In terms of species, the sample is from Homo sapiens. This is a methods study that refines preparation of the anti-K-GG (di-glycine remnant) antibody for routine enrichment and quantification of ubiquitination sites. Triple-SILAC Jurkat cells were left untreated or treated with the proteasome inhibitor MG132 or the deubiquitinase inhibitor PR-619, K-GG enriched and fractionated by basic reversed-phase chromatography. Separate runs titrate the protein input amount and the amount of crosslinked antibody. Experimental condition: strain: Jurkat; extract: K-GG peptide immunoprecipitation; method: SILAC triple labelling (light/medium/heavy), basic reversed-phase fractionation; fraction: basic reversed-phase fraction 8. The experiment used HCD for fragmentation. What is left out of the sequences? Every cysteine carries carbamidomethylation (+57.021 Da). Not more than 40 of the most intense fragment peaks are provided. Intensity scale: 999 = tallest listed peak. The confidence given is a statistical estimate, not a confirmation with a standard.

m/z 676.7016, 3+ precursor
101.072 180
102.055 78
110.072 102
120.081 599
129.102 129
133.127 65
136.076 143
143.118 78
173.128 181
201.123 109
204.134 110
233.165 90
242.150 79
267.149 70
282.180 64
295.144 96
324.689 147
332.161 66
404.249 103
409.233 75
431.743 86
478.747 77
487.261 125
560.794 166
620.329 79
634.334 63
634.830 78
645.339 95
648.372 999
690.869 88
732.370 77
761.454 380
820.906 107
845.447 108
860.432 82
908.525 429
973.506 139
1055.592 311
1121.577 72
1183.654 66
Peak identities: y2+ +GK (204.134); y4+ +SL (404.249); y6+ +PF (648.372); y6++ (324.689); y7+ +L (761.454); y8+ +F (908.525); y9+ +F (1055.592); y10+ +Q (1183.654); b2++ +KK (129.102); b5+ +CDI (645.339); b6+ +S (732.370); b7+ +L (845.447); b8+ +Q (973.506); b8++ (487.261); b9++ +F (560.794); b10++ +F (634.334); b11++ +L (690.869); b8-NH3++ (478.747); internal IS-CO (173.128); internal IS (201.123); internal LQ (242.150); internal FF-CO (267.149); internal FF (295.144); internal PFS (332.161); imm Q (101.072); imm F (120.081); b10++ isotope (634.830)
Assignment: KKCDISLQFFLPFSLGK
Assignment confidence: 0.99
Other candidates: none in contention
Molecular formula: C96H150N22O24S
Calculated mass: 2027.0914 Da
Precursor mass error: -4.2 ppm
Matched intensity: 82%
Protein match: X-ray repair cross-complementing protein 5 (XRCC5, P13010)
Location: 155-171
Protein's organism: Homo sapiens